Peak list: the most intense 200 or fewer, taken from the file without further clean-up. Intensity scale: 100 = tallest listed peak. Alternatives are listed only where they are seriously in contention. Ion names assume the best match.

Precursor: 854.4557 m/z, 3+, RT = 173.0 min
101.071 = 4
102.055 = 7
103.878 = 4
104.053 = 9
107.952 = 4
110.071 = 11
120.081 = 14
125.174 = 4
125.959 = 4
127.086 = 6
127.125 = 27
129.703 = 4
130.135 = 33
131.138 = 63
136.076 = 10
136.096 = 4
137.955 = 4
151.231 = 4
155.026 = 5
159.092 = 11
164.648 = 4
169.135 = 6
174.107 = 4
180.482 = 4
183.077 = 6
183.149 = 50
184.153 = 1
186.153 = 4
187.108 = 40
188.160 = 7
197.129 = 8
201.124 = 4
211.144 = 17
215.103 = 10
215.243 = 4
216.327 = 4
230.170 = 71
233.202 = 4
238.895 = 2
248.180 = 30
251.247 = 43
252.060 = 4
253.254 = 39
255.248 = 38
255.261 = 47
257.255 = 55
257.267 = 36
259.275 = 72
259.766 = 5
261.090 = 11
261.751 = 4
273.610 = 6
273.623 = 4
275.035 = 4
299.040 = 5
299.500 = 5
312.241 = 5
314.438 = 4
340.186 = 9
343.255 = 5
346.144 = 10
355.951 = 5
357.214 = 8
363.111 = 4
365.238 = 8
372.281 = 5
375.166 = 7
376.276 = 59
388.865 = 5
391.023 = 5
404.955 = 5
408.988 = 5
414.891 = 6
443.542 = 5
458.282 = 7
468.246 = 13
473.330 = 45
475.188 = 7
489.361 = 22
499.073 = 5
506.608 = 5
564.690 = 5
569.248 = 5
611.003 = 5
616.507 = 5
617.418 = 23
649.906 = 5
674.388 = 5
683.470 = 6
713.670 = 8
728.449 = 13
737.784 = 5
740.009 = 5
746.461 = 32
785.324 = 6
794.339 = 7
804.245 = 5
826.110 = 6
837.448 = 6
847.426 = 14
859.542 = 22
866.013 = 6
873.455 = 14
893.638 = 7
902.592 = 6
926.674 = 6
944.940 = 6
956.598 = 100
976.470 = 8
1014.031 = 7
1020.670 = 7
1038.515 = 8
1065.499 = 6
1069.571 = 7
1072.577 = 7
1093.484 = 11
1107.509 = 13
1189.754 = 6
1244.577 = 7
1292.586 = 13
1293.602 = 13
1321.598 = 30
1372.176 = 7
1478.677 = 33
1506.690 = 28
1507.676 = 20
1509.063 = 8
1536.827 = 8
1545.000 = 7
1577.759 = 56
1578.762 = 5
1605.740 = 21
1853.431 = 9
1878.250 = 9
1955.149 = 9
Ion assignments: y1 +K(+229.16) at 376.276, y2 +I at 489.361, y3 +Q at 617.418, y4 +E at 746.461, y5 +L at 859.542, y6 +P at 956.598, b2 +DV at 215.103, b3 +M at 346.144, b4 +E at 475.188, b9 at 1093.484, b11 +VE at 1321.598, b13 +AN at 1506.690, b14 +V at 1605.740, y4-H2O at 728.449, a2 at 187.108, a9 at 1065.499, a14 at 1577.759, internal-PLE at 340.186, internal-PLEQ at 468.246, imm Q at 101.071, imm E at 102.055, imm M at 104.053, imm Y at 136.076, whole tag at 230.170, reporter ion at 127.125, reporter ion at 130.135, reporter ion at 131.138, a14 13C at 1578.762
ID: DVMEYLRGEVEANVPLEQIK(+229.16) (99%)
Modifications: a TMT 6/10/11-plex tag on K20; Molecular formula: C110[13C]4H186N27[15N]O36S; Error: +1.7 ppm; Source protein: Uncharacterized protein (MGAL_10B055462, A0A8B6GZE3); Protein positions: 391-410; Taxon: Mytilus galloprovincialis; Residues the ladder does not order: D1-V2, Y5-E9, V10-E11, A12-N13

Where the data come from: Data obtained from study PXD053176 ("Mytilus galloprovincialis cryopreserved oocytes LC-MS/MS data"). Organism(s): Mytilus galloprovincialis. Experimental condition: material: oocytes; multiplexed conditions: seawater control, DMSO 1.5 M, ethylene glycol 1.5 M, each cryoprotectant with flash freezing or monitored slow freezing; fraction: 8. The protein sample was treated with trypsin for digestion. Data acquired on LTQ Orbitrap Elite.